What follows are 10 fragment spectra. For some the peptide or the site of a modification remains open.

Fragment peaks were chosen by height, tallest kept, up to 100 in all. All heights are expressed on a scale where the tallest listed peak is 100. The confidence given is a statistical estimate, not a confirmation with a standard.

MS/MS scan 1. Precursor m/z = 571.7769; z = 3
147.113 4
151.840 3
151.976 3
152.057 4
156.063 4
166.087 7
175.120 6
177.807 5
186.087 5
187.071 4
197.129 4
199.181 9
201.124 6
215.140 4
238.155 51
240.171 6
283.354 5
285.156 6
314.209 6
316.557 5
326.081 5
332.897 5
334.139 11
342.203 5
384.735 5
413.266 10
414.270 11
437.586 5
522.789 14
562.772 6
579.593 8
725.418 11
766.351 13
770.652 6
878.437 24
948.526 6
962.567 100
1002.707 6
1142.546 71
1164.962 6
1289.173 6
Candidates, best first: unassigned

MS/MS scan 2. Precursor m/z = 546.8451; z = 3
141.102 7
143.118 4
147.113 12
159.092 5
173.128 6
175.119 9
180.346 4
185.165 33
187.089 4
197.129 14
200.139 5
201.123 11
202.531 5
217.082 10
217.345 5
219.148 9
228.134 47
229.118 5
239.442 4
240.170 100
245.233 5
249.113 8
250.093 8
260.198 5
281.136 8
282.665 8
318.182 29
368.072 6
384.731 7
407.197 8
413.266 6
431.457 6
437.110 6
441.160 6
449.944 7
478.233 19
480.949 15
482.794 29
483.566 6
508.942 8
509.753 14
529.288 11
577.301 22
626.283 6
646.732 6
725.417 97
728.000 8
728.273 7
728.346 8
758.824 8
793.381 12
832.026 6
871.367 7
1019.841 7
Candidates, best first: unassigned

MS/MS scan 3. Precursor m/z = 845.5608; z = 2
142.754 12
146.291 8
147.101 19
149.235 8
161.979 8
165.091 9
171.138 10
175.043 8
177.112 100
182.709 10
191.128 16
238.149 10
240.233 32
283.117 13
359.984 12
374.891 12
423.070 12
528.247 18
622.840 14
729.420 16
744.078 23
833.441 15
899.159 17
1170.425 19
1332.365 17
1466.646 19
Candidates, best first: unknown

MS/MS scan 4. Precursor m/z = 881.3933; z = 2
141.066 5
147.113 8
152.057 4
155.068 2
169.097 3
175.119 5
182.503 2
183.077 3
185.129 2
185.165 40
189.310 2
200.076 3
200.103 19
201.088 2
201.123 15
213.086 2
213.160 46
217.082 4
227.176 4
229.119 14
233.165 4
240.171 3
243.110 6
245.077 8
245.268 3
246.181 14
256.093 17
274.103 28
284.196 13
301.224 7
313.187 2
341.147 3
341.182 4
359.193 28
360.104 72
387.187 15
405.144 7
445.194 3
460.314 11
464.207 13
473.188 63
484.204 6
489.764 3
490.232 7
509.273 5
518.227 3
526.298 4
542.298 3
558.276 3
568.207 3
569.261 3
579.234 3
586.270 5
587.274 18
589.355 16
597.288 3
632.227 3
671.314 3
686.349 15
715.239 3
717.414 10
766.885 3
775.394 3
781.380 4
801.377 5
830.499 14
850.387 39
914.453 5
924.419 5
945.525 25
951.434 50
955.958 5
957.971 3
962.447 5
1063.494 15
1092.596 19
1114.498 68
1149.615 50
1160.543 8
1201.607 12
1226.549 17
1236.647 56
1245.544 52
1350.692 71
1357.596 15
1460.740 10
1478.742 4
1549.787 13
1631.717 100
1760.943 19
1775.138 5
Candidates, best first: unknown

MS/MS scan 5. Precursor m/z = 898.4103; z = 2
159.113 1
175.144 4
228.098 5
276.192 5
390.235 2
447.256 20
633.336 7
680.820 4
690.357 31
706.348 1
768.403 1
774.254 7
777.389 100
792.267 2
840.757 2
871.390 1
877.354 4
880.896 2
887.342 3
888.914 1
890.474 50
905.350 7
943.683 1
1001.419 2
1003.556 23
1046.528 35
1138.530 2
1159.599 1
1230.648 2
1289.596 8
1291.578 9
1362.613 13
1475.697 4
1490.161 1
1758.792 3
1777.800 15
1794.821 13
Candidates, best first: no reliable match

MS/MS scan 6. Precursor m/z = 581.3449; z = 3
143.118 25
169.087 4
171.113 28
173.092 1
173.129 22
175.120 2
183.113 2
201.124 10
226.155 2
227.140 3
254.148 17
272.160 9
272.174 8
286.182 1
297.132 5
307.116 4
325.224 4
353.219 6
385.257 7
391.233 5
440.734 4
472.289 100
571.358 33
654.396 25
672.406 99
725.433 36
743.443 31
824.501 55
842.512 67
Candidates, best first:
1. DLLKVYQPVTISIPR 0.55
Peak assignments: 175.12 y1; 201.12 a2; 227.14 b4-17^2+; 272.17 y2; 385.26 y3; 391.23 internal KVY; 472.29 y4

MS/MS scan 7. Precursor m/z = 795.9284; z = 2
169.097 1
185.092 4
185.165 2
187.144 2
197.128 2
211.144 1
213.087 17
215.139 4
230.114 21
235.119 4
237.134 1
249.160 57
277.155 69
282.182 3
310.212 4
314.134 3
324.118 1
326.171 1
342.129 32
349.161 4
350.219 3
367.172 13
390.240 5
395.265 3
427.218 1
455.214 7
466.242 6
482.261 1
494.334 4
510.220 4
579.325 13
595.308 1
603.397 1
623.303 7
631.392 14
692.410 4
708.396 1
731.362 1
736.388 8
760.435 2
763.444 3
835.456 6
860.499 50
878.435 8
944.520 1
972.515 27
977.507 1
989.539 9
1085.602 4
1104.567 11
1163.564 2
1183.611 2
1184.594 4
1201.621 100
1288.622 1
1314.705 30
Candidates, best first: unassigned

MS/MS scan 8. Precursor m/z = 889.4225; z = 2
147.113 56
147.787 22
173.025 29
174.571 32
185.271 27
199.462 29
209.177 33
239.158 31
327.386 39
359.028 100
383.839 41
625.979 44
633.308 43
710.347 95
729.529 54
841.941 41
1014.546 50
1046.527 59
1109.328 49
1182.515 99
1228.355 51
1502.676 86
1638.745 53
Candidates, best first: no confident match

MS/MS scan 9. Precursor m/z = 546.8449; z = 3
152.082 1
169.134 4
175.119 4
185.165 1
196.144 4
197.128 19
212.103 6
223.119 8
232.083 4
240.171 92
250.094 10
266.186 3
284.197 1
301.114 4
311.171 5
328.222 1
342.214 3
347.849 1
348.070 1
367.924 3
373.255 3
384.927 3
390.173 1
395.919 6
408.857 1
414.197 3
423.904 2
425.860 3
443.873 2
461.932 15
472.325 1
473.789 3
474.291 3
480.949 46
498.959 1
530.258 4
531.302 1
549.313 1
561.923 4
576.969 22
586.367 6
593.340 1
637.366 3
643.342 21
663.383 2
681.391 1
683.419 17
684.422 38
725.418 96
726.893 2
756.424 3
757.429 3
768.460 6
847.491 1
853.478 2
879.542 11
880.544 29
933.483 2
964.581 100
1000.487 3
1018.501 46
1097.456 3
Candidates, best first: none found

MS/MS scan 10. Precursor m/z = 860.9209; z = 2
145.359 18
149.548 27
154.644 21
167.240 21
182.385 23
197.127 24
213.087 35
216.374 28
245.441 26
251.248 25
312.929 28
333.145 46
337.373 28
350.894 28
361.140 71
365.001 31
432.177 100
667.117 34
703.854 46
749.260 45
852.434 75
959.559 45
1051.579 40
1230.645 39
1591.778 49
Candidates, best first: no reliable match

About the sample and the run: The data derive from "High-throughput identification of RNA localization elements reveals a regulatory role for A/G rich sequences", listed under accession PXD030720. The sample comes from Mus musculus. For digestion, trypsin was used. Acquisition instrument: Q Exactive HF. Where isotope peaks gave a fragment's charge, it was converted to its singly charged m/z.